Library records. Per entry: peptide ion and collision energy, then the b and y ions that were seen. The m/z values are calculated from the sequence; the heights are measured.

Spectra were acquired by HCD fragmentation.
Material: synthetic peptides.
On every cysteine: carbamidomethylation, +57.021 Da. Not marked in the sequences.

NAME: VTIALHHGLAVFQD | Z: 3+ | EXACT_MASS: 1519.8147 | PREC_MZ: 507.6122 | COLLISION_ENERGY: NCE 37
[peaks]
(134.04 61)(y1) (201.12 38)(b2) (262.10 9)(y2) (314.21 4)(b3) (385.24 7)(b4) (415.24 36)(b8^2) (471.78 52)(b9^2) (507.30 100)(b10^2)
(556.83 6)(b11^2) (630.37 8)(b12^2) (635.39 11)(b6) (772.45 10)(b7) (829.47 14)(b8) (942.55 15)(b9) (1013.59 33)(b10) (1112.66 10)(b11)
END

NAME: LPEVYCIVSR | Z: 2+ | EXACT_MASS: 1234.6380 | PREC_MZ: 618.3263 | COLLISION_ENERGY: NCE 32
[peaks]
(175.12 5)(y1) (211.14 14)(b2) (262.15 8)(y2) (317.67 1)(y5^2) (340.19 19)(b3) (361.22 9)(y3) (399.20 2)(y6^2) (439.26 7)(b4)
(448.74 1)(y7^2) (474.30 10)(y4) (513.26 1)(y8^2) (561.78 100)(y9^2) (602.32 1)(b5) (634.33 31)(y5) (762.35 2)(b6) (797.40 71)(y6)
(875.43 1)(b7) (896.47 55)(y7) (1025.51 52)(y8) (1122.56 16)(y9)
END

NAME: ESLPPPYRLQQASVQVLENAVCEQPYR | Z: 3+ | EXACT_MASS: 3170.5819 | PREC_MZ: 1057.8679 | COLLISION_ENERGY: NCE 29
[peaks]
(175.12 46)(y1) (217.08 11)(b2) (338.18 8)(y2) (435.24 100)(y3) (563.29 32)(y4) (692.34 21)(y5) (734.38 11)(b13^2) (847.95 13)(b15^2)
(852.37 68)(y6) (897.48 20)(b16^2) (951.44 59)(y7) (1022.47 40)(y8) (1053.57 15)(b9) (1075.57 11)(b19^2) (1111.08 11)(b20^2) (1136.52 55)(y9)
(1194.61 12)(y20^2) (1265.56 56)(y10) (1378.64 42)(y11) (1477.71 16)(y12) (1566.83 16)(b14) (1605.77 17)(y13)
END

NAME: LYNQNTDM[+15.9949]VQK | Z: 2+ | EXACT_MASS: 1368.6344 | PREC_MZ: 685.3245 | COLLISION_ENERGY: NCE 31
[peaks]
(147.11 60)(y1) (275.17 23)(y2) (277.15 66)(b2) (374.24 17)(y3) (391.20 21)(b3) (490.23 15)(y8^2) (521.28 27)(y4) (547.25 32)(y9^2)
(636.30 30)(y5) (737.35 52)(y6) (851.39 100)(y7) (979.45 37)(y8) (1093.49 87)(y9)
END